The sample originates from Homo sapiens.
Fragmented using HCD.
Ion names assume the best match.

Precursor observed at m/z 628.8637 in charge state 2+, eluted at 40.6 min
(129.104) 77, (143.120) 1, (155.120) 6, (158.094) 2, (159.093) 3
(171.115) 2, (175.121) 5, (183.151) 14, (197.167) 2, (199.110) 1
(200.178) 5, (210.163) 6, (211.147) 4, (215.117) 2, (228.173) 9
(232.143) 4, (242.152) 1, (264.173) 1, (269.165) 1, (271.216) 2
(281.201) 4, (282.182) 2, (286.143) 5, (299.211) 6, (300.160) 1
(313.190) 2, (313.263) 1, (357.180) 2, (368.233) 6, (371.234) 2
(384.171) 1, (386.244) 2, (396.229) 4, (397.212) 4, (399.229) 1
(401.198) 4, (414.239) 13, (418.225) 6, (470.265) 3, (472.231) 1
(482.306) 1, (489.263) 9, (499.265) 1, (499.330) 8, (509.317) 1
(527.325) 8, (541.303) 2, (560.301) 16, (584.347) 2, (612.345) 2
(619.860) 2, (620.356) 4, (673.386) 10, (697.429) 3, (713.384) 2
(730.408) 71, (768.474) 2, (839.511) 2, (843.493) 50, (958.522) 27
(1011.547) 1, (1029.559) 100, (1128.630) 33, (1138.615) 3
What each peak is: 175.121 (y1+); 232.143 (y2+); 418.225 (y3+); 489.263 (y4+); 560.301 (y5+); 673.386 (y6+); 730.408 (y7+); 843.493 (y8+); 958.522 (y9+); 1029.559 (y10+); 1128.630 (y11+); 228.173 (b2+); 299.211 (b3+); 414.239 (b4+); 527.325 (b5+); 584.347 (b6+); 697.429 (b7+); 768.474 (b8+); 839.511 (b9+); 158.094 (y1-NH3+); 215.117 (y2-NH3+); 401.198 (y3-NH3+); 472.231 (y4-NH3+); 713.384 (y7-NH3+); 1011.547 (y10-H2O+); 210.163 (b2-H2O+); 211.147 (b2-NH3+); 281.201 (b3-H2O+); 282.182 (b3-NH3+); 396.229 (b4-H2O+); 397.212 (b4-NH3+); 509.317 (b5-H2O+); 200.178 (a2+); 271.216 (a3+); 386.244 (a4+); 499.330 (a5+); 619.860 (p-H2O++); 620.356 (p-NH3++); 143.120 (int VA-CO); 171.115 (int VA); 242.152 (int GLA); 286.143 (int VAD); 300.160 (int ADI); 313.190 (int GLAA); 357.180 (int ADIG); 399.229 (int VADI); 159.093 (imm. W)
Match: KVADIGLAAWGR, probability 0.99
Modified residues: none
Molecular formula: C57H93N17O15
Calculated monoisotopic mass: 1255.7037 Da
Cleavages seen: 11 of 11
Protein match: Adenosylhomocysteinase (AHCY, P23526)
Position in protein: 8-19
Organism: Homo sapiens
Precursor neutral mass: 1255.713 Da
Residues the ladder does not order: none